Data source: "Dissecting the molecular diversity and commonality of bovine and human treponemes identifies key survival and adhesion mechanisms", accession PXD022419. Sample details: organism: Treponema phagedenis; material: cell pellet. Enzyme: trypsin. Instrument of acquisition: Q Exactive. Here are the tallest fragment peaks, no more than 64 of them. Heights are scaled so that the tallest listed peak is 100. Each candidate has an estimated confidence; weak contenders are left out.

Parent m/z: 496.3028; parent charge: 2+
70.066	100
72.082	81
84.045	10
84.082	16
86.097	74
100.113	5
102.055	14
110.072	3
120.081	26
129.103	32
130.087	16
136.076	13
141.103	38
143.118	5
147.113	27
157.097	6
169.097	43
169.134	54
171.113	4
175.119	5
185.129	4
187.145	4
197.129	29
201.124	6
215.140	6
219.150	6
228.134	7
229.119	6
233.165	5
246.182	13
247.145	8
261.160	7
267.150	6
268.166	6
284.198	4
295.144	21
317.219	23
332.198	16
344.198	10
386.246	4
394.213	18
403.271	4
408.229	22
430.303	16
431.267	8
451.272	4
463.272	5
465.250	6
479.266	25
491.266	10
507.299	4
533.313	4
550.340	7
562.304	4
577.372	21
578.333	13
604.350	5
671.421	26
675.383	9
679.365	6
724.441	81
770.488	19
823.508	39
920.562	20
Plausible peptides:
  APVFFIAVK - 99%
Modified residues: none
Monoisotopic mass: 990.5902 Da
Backbone bonds with an ion: 8 of 8
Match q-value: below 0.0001
Measured neutral mass: 990.591 Da
Interpreted peaks:
70.066	P immonium
72.082	V immonium
724.441	y6
86.097	L/I immonium
169.134	internal PV-CO
169.097	b2
823.508	y7
141.103	a2
129.103	y1-H2O
197.129	internal PV
147.113	y1
120.081	F immonium
479.266	internal FFIA
317.219	y3
408.229	internal FFI
295.144	internal FF
577.372	y5
920.562	y8
394.213	internal VFF
430.303	y4
332.198	internal FIA
84.082	K-NH3 immonium
130.087	y1-NH3
246.182	y2
344.198	internal PVF
491.266	internal PVFF
675.383	b6
247.145	internal VF
431.267	internal FIAV
261.160	internal FI
267.150	internal FF-CO
268.166	b3
219.150	internal VF-CO
233.165	internal FI-CO
604.350	internal PVFFI
143.118	internal AV-CO
562.304	b5
171.113	internal AV
185.129	internal IA
284.198	internal IAV
507.299	internal VFFI